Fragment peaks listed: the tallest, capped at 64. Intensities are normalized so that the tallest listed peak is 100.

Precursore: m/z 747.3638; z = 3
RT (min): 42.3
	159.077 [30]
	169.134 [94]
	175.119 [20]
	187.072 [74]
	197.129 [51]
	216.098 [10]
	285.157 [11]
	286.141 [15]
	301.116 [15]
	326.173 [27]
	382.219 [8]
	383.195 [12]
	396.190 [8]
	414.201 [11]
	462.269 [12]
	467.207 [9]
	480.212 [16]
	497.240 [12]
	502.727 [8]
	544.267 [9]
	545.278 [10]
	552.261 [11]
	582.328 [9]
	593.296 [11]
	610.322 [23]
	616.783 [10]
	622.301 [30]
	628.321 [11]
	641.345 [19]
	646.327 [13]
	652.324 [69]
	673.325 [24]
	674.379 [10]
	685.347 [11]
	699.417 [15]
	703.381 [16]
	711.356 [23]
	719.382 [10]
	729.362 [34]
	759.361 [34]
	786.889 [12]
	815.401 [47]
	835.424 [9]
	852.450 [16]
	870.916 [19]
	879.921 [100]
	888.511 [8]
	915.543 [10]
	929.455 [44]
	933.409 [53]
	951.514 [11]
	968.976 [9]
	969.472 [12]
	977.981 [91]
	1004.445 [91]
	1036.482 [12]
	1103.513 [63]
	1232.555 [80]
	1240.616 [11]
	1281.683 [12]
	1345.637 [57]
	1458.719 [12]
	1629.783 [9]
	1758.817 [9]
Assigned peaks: 879.92: y15(2+), 169.13: internal VP-CO, 977.98: y17(2+), 1004.45: y8, 1232.56: y10, 187.07: b2, 652.32: y17(3+), 1103.51: y9, 1345.64: y11, 933.41: y7, 197.13: internal VP, 815.40: y14(2+), 929.46: y16(2+), 759.36: y6, 622.30: y5, 159.08: a2, 326.17: internal EVP, 673.33: y11(2+), 610.32: internal PVEGNL, 175.12: y1, 870.92: y15-H2O(2+), 286.14: b3, 301.12: internal EGN, 462.27: y4, 383.20: b4, 969.47: y17-NH3(2+), 786.89: y13(2+), 1458.72: y12, 497.24: internal PVEGN, 685.35: y18(3+), 552.26: y9(2+), 414.20: internal EGNL, 593.30: b6-H2O, 285.16: internal GNL, 616.78: y10(2+), 1629.78: y14, 467.21: y7(2+), 968.98: y17-H2O(2+), 502.73: y8(2+)
First choice: GEVPVEGNLLEVAC[Propionamide]HC[Carbamidomethyl]SSLR (90%)
Mass error: -1.3 ppm | Intensity explained: 81% | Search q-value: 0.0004

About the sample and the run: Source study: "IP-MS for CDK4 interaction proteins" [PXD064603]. The sample analysed here came from Homo sapiens. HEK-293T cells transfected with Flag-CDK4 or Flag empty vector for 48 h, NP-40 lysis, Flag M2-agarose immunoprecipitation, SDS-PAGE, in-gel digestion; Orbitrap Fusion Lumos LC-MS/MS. Sample conditions: strain: HEK-293T; material: cells; genotype: Flag-CDK4 overexpression; treatment: anti-Flag immunoprecipitation; time: 48 h after transfection; extract: Flag M2-agarose pull-down, SDS-PAGE. Protease: trypsin. The mass spectrometer used was Orbitrap Fusion Lumos, with HCD as the fragmentation method.